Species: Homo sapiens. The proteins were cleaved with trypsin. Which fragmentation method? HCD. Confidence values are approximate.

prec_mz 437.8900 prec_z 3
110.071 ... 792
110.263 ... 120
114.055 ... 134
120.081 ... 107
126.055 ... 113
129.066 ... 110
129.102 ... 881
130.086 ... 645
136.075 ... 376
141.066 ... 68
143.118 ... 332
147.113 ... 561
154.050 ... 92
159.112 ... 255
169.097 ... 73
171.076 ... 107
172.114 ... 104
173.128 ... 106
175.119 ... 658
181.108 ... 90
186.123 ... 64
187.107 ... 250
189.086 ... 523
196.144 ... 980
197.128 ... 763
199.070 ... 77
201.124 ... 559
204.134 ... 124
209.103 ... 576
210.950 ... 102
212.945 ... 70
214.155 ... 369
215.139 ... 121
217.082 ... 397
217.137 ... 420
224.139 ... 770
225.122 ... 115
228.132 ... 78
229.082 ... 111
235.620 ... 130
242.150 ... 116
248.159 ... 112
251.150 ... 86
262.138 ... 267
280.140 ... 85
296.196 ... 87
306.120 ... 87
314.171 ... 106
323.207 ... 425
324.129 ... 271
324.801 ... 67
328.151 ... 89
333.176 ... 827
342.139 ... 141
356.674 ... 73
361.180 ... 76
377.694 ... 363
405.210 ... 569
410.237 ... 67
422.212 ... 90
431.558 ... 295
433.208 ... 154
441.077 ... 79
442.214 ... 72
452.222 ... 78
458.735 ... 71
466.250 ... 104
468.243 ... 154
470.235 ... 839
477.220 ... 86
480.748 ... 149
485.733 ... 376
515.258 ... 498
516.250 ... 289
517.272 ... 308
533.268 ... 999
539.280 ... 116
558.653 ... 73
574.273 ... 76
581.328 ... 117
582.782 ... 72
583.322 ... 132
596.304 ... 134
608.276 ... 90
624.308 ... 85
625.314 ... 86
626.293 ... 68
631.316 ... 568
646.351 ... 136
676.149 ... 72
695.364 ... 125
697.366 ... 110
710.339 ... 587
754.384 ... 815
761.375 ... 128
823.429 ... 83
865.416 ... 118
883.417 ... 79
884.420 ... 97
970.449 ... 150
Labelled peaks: immonium H at 110.071; y1-H2O at 129.102; y1-NH3 at 130.086; y1 at 147.113; a2 at 214.155; b2-H2O at 224.139; b2-NH3 at 225.122; y4++ at 235.620; b2 at 242.150; y2 at 262.138; b3-H2O at 323.207; int. HAD at 324.129; y3 at 333.176; y7++ at 377.694; b4-H2O at 410.237; int. GNIH at 422.212; precursor-H2O+++ at 431.558; y8-H2O++ at 433.208; y8++ at 442.214; y4-H2O at 452.222; y4 at 470.235; y9-NH3++ at 477.220; b9-H2O++ at 480.748; y9++ at 485.733; b5-H2O at 539.280; b11-NH3++ at 574.273; b11++ at 582.782; y5 at 583.322; b6-H2O at 596.304; y6 at 697.366; b7-H2O at 710.339; y7 at 754.384; b8-H2O at 823.429; y8-H2O at 865.416; y8 at 883.417; y8 13C at 884.420; y9 at 970.449
Ranked matches:
1. QLVSEGNIHADK at M+1	0.90
Matched intensity: 45%; Bond coverage: 10 of 11; Protein match: Spectrin beta chain, non-erythrocytic 2 (SPTBN2, O15020); Protein positions: 1237-1248; Organism: Homo sapiens; Measured neutral mass: 1310.648 Da (M+1 peak); Stretches of unproven order: Q1-L2